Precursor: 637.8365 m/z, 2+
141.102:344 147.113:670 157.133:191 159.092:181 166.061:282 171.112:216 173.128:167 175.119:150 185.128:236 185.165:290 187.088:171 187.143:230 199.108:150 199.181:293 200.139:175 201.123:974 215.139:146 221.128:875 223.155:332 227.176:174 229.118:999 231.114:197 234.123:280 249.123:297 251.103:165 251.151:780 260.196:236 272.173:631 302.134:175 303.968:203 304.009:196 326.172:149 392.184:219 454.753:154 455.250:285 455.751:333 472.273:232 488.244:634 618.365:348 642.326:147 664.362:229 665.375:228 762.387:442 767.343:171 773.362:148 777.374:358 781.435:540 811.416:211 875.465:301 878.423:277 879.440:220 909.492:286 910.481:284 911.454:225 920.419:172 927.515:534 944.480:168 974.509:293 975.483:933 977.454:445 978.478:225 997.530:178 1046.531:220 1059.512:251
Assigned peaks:
y1	147.11
y9	977.45
y4-NH3	455.25
b2	185.13
y2	260.20
y4	472.27
a2	157.13
y8	920.42
y7	773.36
Interpretation: ALIGFEGDPDLK
Reliability: fairly high, 90%
Lower-ranked matches: -
Theoretical neutral mass: 1273.6554 Da
Explained intensity: 13%
Precursor neutral mass: 1273.658 Da
Order taken from the database: A1-L2, E6-D8, P9-D10

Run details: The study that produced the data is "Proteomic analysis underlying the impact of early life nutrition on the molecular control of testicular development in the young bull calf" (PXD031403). The sample was sourced from Bos taurus. Experimental condition: material: testes parenchyma. For digestion, trypsin was used. Instrument: Q Exactive (fragmentation by HCD).